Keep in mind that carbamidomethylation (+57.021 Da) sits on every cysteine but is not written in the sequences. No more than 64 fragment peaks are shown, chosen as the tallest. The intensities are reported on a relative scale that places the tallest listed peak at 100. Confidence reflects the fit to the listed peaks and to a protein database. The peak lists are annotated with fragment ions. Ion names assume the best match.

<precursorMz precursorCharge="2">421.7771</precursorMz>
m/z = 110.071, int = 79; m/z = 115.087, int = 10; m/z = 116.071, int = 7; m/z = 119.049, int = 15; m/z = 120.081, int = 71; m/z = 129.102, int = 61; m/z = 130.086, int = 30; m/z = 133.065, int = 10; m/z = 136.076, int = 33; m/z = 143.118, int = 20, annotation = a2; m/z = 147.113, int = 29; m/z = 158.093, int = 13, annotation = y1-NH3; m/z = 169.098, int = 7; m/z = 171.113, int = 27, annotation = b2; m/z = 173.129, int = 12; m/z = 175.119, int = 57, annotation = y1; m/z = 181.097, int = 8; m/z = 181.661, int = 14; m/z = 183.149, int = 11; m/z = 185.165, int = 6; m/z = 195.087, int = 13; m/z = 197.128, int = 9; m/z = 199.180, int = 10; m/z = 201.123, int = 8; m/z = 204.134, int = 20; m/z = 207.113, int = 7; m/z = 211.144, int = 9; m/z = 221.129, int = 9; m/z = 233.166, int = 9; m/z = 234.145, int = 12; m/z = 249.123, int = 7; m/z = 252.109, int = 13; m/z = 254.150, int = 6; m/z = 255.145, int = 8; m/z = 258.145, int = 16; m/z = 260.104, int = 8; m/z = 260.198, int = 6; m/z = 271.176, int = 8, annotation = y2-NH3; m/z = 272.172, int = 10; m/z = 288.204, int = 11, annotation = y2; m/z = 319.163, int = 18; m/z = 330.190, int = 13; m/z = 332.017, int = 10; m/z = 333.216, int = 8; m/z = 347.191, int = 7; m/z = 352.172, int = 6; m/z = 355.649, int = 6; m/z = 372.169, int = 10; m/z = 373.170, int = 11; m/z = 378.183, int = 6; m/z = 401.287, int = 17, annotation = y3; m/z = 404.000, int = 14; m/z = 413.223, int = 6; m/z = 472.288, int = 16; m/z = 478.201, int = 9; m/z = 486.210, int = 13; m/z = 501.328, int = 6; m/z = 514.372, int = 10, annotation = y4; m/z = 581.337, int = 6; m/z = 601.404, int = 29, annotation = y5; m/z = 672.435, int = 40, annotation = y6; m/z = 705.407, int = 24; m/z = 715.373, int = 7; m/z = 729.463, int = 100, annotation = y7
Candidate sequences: {"LGASLLIR": "99%"}
Molecular formula: C38H71N11O10; Monoisotopic mass: 841.5385 Da; Error: +1.3 ppm; Share of listed intensity explained: 30%; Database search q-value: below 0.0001; Order taken from the database: none

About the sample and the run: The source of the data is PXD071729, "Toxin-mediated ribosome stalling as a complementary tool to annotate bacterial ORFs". Sample from Mycobacterium tuberculosis H37Rv. Enzymatic digestion was performed using trypsin. The instrument was Orbitrap Eclipse.